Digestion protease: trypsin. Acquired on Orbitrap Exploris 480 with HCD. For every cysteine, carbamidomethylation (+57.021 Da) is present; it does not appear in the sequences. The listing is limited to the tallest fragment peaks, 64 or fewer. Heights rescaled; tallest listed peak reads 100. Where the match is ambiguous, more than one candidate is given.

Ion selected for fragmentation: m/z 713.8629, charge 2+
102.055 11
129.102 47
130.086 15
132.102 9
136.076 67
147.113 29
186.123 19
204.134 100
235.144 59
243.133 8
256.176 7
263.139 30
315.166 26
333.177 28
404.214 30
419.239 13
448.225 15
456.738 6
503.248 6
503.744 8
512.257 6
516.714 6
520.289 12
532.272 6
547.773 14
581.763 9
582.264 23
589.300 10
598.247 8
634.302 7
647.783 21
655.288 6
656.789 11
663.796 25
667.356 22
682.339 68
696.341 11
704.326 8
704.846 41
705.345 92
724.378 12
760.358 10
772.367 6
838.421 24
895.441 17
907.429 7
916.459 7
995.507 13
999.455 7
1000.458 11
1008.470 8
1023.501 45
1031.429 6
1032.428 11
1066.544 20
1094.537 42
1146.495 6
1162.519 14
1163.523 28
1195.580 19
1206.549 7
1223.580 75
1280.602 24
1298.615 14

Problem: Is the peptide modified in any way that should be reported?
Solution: The answer is no.

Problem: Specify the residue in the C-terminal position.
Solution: Lysine (K)

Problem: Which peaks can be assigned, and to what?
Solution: 147.113 (y1+ +K) | 204.134 (y2+ +G) | 333.177 (y3+ +E) | 404.214 (y4+ +A) | 532.272 (y5+ +Q) | 760.358 (y8+ +GNG) | 907.429 (y9+ +F) | 1008.470 (y10+ +T) | 256.176 (b2+ +RV) | 419.239 (b3+ +Y) | 520.289 (b4+ +T) | 667.356 (b5+ +F) | 724.378 (b6+ +G) | 838.421 (b7+ +N) | 895.441 (b8+ +G) | 448.225 (b8++) | 1023.501 (b9+ +Q) | 512.257 (b9++) | 1094.537 (b10+ +A) | 547.773 (b10++) | 1223.580 (b11+ +E) | 1280.602 (b12+ +G) | 129.102 (y1-H2O+) | 130.086 (y1-NH3+) | 186.123 (y2-H2O+) | 315.166 (y3-H2O+) | 503.248 (b9-H2O++) | 503.744 (b9-NH3++) | 1206.549 (b11-NH3+) | 995.507 (a9+) | 1066.544 (a10+) | 1195.580 (a11+) | 704.846 (p-H2O++) | 705.345 (p-NH3++) | 235.144 (internal VY-CO) | 263.139 (internal VY) | 102.055 (Imm-E) | 136.076 (Imm-Y)

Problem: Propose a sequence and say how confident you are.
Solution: RVYTFGNGQAEGK, high

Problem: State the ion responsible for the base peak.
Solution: You are looking at y2+ at m/z 204.134, which corresponds to the last 2 residues (GK), charge 1+.

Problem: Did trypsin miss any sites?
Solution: Uncut after R1; total 1.

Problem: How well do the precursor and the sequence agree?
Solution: The expected m/z is 713.8573, making the error +7.8 ppm.